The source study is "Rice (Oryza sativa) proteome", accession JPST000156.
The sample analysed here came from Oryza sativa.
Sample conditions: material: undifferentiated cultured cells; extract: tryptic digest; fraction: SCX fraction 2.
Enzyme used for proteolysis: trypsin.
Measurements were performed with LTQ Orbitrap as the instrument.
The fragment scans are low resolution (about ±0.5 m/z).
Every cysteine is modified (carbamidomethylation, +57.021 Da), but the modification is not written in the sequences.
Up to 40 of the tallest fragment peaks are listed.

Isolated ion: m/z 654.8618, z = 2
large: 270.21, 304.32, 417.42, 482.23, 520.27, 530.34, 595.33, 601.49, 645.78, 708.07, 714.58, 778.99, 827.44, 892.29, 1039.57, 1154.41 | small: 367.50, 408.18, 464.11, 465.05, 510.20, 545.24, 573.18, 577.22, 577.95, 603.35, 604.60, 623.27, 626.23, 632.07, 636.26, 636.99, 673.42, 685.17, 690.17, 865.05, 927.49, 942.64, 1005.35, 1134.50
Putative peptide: GPDPDLLAIIER, 0.99
Calculated monoisotopic mass: 1307.7085 Da | Precursor mass error: +0.4 ppm | Explained intensity: 79% | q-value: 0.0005 | Precursor neutral mass: 1307.709 Da
Fragment ions: 1039.57 -> y9; 601.49 -> y5; 714.58 -> y6; 270.21 -> b3; 595.33 -> b6; 417.42 -> y3; 520.27 -> y9^2+; 530.34 -> y4; 645.78 -> parent-H2O^2+; 1154.41 -> y10; 892.29 -> b9; 304.32 -> y2; 482.23 -> b5; 827.44 -> y7; 1134.50 -> b11; 1005.35 -> b10; 577.22 -> b6-H2O; 942.64 -> y8; 577.95 -> y10^2+; 690.17 -> b7-H2O; 464.11 -> b5-H2O